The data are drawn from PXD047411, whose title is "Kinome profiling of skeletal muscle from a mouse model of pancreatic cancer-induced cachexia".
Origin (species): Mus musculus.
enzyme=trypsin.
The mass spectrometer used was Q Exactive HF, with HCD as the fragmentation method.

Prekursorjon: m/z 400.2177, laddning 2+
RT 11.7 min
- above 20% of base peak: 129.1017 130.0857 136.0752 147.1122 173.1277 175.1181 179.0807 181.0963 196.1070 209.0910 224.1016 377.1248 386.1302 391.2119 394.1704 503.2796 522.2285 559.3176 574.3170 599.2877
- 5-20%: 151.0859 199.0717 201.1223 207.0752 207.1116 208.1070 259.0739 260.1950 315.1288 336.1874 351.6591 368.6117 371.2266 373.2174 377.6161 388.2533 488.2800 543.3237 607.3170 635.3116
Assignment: QPADQLK, probability 99%
Modifications: none
Elemental formula: C34H58N10O12
Theoretical neutral mass: 798.4236 Da
Precursor error: -3.4 ppm
Matched intensity: 46%
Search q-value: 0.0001
Source protein: Nebulin (Neb, A0A571BF58)
Protein positions: 3902-3908
Organism: Mus musculus
What each peak is: y1-H2O 129.10 | y1-NH3 130.09 | y1 147.11 | b2-H2O 208.11 | b2-NH3 209.09 | y2 260.20 | internal ADQ 315.13 | y6^2+ 336.19 | y3-NH3 371.23 | y3 388.25 | precursor-H2O^2+ 391.21 | b4-H2O 394.17 | y4 503.28 | b5-H2O 522.23 | y5 574.32 | b6-H2O 635.31